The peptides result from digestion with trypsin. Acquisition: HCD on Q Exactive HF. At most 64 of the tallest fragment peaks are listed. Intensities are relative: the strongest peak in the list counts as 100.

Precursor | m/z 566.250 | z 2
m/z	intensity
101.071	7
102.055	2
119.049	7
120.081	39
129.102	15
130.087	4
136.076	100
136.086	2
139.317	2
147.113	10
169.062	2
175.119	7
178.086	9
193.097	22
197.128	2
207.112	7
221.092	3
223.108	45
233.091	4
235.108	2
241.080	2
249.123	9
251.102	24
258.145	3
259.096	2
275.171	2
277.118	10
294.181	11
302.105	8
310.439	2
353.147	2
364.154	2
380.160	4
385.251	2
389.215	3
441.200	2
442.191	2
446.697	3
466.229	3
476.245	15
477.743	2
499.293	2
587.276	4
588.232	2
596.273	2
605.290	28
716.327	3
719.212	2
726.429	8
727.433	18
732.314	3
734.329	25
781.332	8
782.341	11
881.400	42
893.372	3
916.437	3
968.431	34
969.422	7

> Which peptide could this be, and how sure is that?
YSFEESNQK, 99%

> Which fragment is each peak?
101.071  imm Q
102.055  imm E
120.081  imm F
129.102  y(1)-H2O
130.087  y(1)-NH3
136.076  imm Y
147.113  y(1)
207.112  int. SF-CO
223.108  a(2)
233.091  b(2)-H2O
235.108  int. SF
249.123  int. FE-CO
251.102  b(2)
258.145  y(2)-NH3
275.171  y(2)
277.118  int. FE
380.160  b(3)-H2O
389.215  y(3)
441.200  y(7)^2
476.245  y(4)
587.276  y(5)-H2O
605.290  y(5)
716.327  y(6)-H2O
734.329  y(6)
881.400  y(7)
968.431  y(8)

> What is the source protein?
Glycine--tRNA ligase alpha subunit (glyQ, A0A3Q8C9P1, Liquorilactobacillus hordei), residues 203 to 211.

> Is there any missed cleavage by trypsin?
Count: 0.

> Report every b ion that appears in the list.
b2.